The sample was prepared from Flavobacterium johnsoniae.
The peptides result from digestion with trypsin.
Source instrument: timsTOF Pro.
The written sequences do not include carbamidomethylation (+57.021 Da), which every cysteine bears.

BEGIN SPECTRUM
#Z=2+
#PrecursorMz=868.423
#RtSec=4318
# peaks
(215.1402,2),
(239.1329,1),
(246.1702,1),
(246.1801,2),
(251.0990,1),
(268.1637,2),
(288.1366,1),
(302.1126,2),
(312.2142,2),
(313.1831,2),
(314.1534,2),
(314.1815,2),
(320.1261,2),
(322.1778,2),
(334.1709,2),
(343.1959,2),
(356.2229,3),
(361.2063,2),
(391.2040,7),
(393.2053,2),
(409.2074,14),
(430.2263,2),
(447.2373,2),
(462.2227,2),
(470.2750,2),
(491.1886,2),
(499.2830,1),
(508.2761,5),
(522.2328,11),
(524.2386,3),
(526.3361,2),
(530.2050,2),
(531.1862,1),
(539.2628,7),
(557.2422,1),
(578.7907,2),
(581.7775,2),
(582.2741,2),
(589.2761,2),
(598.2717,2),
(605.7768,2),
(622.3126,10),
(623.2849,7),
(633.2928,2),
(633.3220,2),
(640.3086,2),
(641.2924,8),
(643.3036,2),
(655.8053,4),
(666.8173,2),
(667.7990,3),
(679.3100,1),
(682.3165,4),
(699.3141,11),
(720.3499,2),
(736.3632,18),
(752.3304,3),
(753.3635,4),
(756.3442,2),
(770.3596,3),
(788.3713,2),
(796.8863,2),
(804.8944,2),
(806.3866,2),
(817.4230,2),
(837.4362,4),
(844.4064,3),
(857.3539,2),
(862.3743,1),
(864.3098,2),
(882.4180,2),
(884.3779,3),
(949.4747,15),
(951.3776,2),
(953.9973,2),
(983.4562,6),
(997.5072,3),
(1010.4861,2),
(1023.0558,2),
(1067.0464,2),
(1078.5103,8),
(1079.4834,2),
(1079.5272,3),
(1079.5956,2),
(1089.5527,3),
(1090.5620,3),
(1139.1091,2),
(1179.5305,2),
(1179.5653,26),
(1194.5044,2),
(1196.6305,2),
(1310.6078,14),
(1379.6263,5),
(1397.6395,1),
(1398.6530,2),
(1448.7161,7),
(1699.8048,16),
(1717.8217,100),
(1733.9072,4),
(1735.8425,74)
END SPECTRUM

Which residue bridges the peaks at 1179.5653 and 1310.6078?
With a residue mass of 131.0405, methionine (M) matches the gap of 131.0425.

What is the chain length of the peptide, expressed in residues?
15 residues.

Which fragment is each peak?
mz,ion
246.1801,y2
320.1261,int(SMT)
322.1778,b3-17
343.1959,y3-18
361.2063,y3
409.2074,b4-17
491.1886,int(NNFD)
508.2761,y4
539.2628,b5-18
581.7775,y10-17^2
582.2741,y10-17^2 iso1
622.3126,y5
640.3086,b6-18
641.2924,b6-17
655.8053,y11^2
699.3141,y12^2
736.3632,y6
817.4230,y7-18
884.3779,b8-17
949.4747,y8
983.4562,b9-17
1078.5103,y9
1179.5653,y10
1310.6078,y11
1379.6263,y12-18
1397.6395,y12
1398.6530,y12 iso1

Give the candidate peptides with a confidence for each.
QPLSMTENVNNFDVK - 0.99

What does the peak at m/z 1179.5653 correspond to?
The signal at m/z 1179.5653 is annotated y10: the last 10 residues (TENVNNFDVK), charge 1+.